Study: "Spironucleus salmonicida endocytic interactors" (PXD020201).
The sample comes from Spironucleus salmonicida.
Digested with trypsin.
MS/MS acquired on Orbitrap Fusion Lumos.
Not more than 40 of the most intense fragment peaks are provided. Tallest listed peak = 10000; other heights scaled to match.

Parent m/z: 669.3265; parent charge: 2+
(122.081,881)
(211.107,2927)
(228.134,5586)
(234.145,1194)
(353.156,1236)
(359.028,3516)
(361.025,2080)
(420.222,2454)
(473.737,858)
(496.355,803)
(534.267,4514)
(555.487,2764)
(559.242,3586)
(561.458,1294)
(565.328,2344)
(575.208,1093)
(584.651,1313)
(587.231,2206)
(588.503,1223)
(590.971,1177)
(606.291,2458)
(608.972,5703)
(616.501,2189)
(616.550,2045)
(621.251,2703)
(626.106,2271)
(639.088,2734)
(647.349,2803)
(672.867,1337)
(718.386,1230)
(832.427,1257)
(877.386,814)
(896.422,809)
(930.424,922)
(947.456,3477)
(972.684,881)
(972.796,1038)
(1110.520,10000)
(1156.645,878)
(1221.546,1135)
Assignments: 234.145 = y2 +SK, 420.222 = y3 +W, 534.267 = y4 +N, 647.349 = y5 +L, 718.386 = y6 +A, 832.427 = y7 +N, 947.456 = y8 +D, 1110.520 = y9 +Y, 228.134 = b2 +VQ, 930.424 = y8-NH3, 1221.546 = y10-NH3, 211.107 = b2-NH3
Call: VQYDNALNWSK [0.99]
PTMs: none | Theoretical neutral mass: 1336.6412 Da | Matched intensity: 42% | Cleavages seen: 8 of 10 | Protein match: Dynein heavy chain (SS50377_13758, V6LR57) | Protein positions: 620-630